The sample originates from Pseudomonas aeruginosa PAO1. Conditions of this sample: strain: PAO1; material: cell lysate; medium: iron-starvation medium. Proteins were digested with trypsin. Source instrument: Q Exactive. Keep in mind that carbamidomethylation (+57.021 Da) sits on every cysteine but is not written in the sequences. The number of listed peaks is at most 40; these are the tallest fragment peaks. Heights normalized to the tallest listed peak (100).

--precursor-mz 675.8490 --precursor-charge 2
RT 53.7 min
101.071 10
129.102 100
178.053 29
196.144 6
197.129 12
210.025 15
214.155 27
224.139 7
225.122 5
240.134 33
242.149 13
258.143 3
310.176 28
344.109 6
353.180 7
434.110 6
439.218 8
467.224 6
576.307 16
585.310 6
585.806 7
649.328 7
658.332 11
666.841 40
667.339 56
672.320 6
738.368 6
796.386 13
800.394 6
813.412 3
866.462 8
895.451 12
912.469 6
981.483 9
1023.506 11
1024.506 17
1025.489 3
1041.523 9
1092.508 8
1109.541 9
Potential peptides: {"QLQDKAEVEKY": "99%"}
Modified residues: none
Theoretical neutral mass: 1349.6827 Da
Precursor mass error: +0.6 ppm
Intensity explained: 65%
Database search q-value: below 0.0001
Protein match: Periplasmic chaperone PpiD (ppiD, Q9I2T8)
Observed mass: 1349.683 Da
What each peak is:
- 667.339: y5
- 666.841: precursor-H2O(2+)
- 240.134: EK-H2O internal
- 310.176: y2
- 214.155: a2
- 1024.506: b9-NH3
- 576.307: b10-H2O(2+)
- 796.386: b7-NH3
- 242.149: b2
- 895.451: b8-NH3
- 1023.506: b9-H2O
- 101.071: a1
- 981.483: y8
- 1109.541: y9
- 1041.523: b9
- 439.218: y3
- 1092.508: y9-NH3
- 866.462: y7
- 224.139: b2-H2O
- 649.328: y5-H2O
- 353.180: b3-NH3
- 467.224: b4-H2O
- 585.310: b10(2+)
- 912.469: b8
- 738.368: y6
- 225.122: b2-NH3
- 258.143: EK internal
- 813.412: b7